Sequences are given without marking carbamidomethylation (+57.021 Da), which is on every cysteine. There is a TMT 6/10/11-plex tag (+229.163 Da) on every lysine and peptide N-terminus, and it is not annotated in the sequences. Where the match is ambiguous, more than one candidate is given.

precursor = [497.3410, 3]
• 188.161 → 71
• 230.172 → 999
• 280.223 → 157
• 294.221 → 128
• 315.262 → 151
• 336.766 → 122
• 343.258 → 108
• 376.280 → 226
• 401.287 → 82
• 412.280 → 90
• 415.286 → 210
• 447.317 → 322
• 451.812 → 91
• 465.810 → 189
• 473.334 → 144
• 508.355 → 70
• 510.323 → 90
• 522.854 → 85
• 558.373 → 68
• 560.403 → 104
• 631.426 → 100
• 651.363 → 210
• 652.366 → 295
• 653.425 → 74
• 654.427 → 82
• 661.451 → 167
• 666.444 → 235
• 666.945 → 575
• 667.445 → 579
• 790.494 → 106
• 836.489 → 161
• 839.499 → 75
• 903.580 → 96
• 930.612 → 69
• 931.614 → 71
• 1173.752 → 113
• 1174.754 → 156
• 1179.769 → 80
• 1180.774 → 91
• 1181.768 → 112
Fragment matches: cleaved tag = 230.172, y2 = 447.317, y1 = 376.280, b3^2 = 415.286, b4^2 = 465.810, y4 = 661.451, b1^2 = 294.221, y5 = 790.494, y3 = 560.403, y6 = 903.580, b4 13C = 931.614, b4 = 930.612
Possible identities:
- KIETIAK (0.85)
- LEKTLAK (0.10)
More than one peptide fits the precursor and some of the fragments.
PTMs: only the fixed ones
Molecular formula: C60[13C]12H127N12[15N]3O17
Calculated mass: 1488.9848 Da
Intensity explained: 39%
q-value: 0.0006
Precursor neutral mass: 1489.001 Da
Specificity: one end was not made by the enzyme
Order not shown by the fragments: none

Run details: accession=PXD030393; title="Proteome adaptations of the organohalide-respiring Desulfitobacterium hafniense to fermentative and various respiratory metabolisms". The biological material was derived from Desulfitobacterium hafniense DCB-2. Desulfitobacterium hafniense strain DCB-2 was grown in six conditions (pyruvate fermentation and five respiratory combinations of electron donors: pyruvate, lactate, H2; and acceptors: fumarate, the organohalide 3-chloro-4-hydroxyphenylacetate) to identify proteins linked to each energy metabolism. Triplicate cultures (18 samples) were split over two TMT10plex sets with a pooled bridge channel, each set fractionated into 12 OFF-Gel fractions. Recorded for this sample: strain: DCB-2; material: cells; extract: OFF-Gel peptide fraction; fraction: 11. The digest was prepared with trypsin. Note that the data were acquired on Orbitrap Fusion Lumos with HCD fragmentation.